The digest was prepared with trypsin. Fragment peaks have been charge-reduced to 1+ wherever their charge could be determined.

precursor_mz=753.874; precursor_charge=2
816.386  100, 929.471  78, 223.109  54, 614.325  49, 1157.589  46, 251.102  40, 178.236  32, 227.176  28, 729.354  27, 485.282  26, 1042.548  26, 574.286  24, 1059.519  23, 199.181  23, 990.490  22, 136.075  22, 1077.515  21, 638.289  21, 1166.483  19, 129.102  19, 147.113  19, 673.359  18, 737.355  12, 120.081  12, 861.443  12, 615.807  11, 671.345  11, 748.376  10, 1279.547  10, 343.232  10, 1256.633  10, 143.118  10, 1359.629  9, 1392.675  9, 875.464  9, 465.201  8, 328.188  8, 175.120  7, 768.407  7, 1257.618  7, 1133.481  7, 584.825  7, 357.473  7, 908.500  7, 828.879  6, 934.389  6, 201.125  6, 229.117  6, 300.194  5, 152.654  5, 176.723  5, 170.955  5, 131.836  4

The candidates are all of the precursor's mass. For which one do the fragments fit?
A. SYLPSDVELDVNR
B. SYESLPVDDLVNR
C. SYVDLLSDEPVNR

Answer: C

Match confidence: high, 99%
Peak labels: 175.120 (y1) | 485.282 (y4) | 614.325 (y5) | 729.354 (y6) | 816.386 (y7) | 929.471 (y8) | 1042.548 (y9) | 1157.589 (y10) | 1256.633 (y11) | 251.102 (b2) | 465.201 (b4) | 673.359 (b6-H2O) | 223.109 (a2) | 199.181 (int. LL-CO) | 201.125 (int. LS) | 227.176 (int. LL) | 229.117 (int. DL) | 328.188 (int. VDL) | 136.075 (Imm-Y)